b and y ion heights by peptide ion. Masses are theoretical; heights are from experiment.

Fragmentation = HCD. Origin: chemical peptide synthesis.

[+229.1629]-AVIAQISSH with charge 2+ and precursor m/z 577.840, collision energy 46
(156.077,100) y_1
(400.276,98) b_2
(513.360,96) b_3
(584.397,73) b_4
(301.207,57) b_1
(712.456,38) b_5
(243.109,19) y_2
(330.141,6) y_3
(825.540,3) b_6

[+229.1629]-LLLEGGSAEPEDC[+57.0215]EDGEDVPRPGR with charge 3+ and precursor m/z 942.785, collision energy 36
(341.211,100) y_6^2+
(491.757,70) y_9^2+
(1099.620,46) b_9
(693.807,34) y_12^2+
(864.368,29) y_15^2+
(456.338,28) b_2
(291.677,27) y_5^2+
(343.254,27) b_1
(329.193,26) y_3
(698.465,25) b_4
(569.422,20) b_3
(681.415,20) y_6
(899.540,17) b_7
(970.577,17) b_8
(982.506,15) y_9
(582.347,11) y_5
(812.508,11) b_6
(398.725,10) y_7^2+
(1064.945,9) y_20^2+
(175.119,8) y_1
(751.320,8) y_13^2+
(755.486,8) b_5
(1440.742,8) b_12
(1242.551,7) y_23^2+
(549.270,6) y_10^2+
(1186.009,6) y_22^2+
(1129.467,5) y_21^2+
(796.442,4) y_7
(1325.715,4) b_11
(1326.618,4) b_23^2+
(1386.607,4) y_12
(1844.842,4) b_15
(1249.581,3) b_21^2+
(613.792,2) y_11^2+
(964.408,2) y_17^2+
(1036.435,2) y_19^2+
(1097.533,2) y_10
(463.246,1) y_8^2+
(485.294,1) y_4
(1007.924,1) y_18^2+
(1226.576,1) y_11
(1727.729,1) y_15

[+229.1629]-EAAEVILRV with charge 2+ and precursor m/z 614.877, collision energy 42
(630.330,100) b_4
(729.398,81) b_5
(359.213,31) b_1
(842.482,30) b_6
(501.287,21) b_3
(430.250,18) b_2
(870.541,16) y_8
(500.355,15) y_4
(599.424,15) y_5
(274.187,9) y_2
(556.337,8) b_8^2+
(955.566,8) b_7
(387.271,6) y_3
(799.504,5) y_7
(728.466,4) y_6
(118.086,1) y_1

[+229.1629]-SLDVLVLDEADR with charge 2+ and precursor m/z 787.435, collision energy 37
(545.313,100) b_3
(175.119,91) y_1
(490.226,86) y_4
(757.466,71) b_5
(644.382,52) b_4
(1029.557,42) y_9
(856.534,41) b_6
(317.202,32) b_1
(361.183,27) y_3
(1084.645,25) b_8
(930.489,17) y_8
(1144.584,14) y_10
(430.286,13) b_2
(1399.752,13) b_11
(817.405,12) y_7
(718.337,11) y_6
(1257.668,11) y_11
(605.253,10) y_5
(969.618,9) b_7
(1213.688,5) b_9
(290.146,4) y_2
(1284.725,2) b_10

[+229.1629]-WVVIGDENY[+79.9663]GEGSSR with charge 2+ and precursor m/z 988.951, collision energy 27
(727.470,100) b_4
(515.318,98) b_2
(614.386,96) b_3
(416.250,89) b_1
(899.519,89) b_6
(1250.432,64) y_11
(1363.516,50) y_12
(406.204,49) y_4
(1078.384,44) y_9
(1462.585,43) y_13
(175.119,24) y_1
(1028.561,22) b_7
(1561.653,22) y_14
(784.492,18) b_5
(1571.698,18) b_11
(262.151,13) y_2
(1193.411,13) y_10
(592.269,9) y_6

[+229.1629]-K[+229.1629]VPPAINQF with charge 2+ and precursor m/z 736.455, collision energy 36
(476.323,100) b_5^2+
(587.428,100) b_1
(686.497,91) b_2
(589.887,49) b_7^2+
(951.639,34) b_5
(532.865,32) b_6^2+
(786.414,26) y_7
(1064.723,13) b_6
(653.916,12) b_8^2+
(1178.766,12) b_7
(166.086,4) y_1
(294.145,4) y_2
(440.805,4) b_4^2+
(783.549,4) b_3
(408.188,3) y_3
(689.362,3) y_6
(885.483,1) y_8

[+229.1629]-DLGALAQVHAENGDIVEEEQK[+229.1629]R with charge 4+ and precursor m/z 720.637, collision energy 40
(586.340,100) b_4
(699.424,90) b_5
(898.520,73) b_7
(770.461,71) b_6
(873.447,60) y_13^2+
(175.119,37) y_1
(630.361,33) y_8^2+
(837.928,31) y_12^2+
(773.407,26) y_11^2+
(997.588,25) b_8
(515.303,20) b_3
(345.197,19) b_1
(941.976,16) y_14^2+
(1047.563,14) y_6
(458.281,13) b_2
(459.764,13) y_5^2+
(1146.632,13) y_7
(810.913,12) b_14^2+
(395.243,10) y_4^2+
(567.827,10) b_9^2+
(628.320,10) y_14^3+
(330.721,8) y_3^2+
(789.478,8) y_4
(918.521,8) y_5
(1259.716,8) y_8
(573.819,7) y_7^2+
(603.346,7) b_10^2+
(660.435,7) y_3
(991.511,6) y_15^2+
(667.867,4) b_11^2+
(687.875,4) y_9^2+
(902.476,4) b_21^3+
(266.692,3) y_2^2+
(524.285,3) y_6^2+
(867.455,3) b_15^2+
(1374.743,3) y_9
(1431.764,3) y_10
(1545.807,3) y_11
(1674.850,3) y_12
(724.888,2) b_12^2+